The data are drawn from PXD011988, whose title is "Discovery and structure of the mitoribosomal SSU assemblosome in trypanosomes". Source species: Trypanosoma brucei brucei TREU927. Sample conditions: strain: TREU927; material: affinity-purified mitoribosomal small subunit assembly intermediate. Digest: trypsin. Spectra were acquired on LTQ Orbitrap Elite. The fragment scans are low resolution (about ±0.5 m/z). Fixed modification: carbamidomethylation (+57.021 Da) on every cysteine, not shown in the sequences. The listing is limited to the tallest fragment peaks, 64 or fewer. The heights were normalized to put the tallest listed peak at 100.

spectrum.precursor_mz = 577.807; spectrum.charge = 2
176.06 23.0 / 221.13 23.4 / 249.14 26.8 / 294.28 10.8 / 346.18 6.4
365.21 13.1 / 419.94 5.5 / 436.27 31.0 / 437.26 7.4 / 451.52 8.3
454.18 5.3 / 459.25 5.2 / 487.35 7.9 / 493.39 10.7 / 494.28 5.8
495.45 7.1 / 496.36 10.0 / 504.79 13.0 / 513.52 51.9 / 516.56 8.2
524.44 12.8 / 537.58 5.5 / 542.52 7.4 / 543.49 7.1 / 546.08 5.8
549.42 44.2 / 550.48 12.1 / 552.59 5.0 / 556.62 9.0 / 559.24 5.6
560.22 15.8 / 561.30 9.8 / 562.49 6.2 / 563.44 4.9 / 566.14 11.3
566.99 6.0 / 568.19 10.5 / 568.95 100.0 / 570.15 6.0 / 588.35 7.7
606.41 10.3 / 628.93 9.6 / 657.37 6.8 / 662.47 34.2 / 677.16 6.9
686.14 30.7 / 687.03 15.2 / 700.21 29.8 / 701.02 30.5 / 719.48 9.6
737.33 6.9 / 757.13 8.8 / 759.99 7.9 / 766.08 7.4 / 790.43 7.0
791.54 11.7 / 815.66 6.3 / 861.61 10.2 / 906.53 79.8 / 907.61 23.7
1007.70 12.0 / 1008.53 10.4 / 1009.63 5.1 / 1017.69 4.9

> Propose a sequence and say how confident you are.
FTDEILAAFK
Confidence: almost certain, 99%

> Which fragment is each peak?
568.95 -> p-H2O++, 906.53 -> y8, 549.42 -> y5, 662.47 -> y6, 436.27 -> y4, 249.14 -> b2, 907.61 -> y8 M+1, 221.13 -> a2, 365.21 -> y3, 550.48 -> y5 M+1, 1007.70 -> y9, 791.54 -> y7, 294.28 -> y2, 493.39 -> b4, 606.41 -> b5, 861.61 -> b8, 719.48 -> b6, 588.35 -> b5-H2O, 437.26 -> y4 M+1, 790.43 -> b7, 346.18 -> b3-H2O

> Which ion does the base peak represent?
m/z 568.95 is identified as p-H2O++, representing the whole peptide after loss of water.

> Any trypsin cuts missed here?
None present.

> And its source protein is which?
Kinesin-like protein, putative (Tb11.01.2530, Q383K3), residues 137 to 146.

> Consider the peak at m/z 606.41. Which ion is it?
m/z 606.41 is due to b5, that is, the first 5 residues (FTDEI), charge 1+.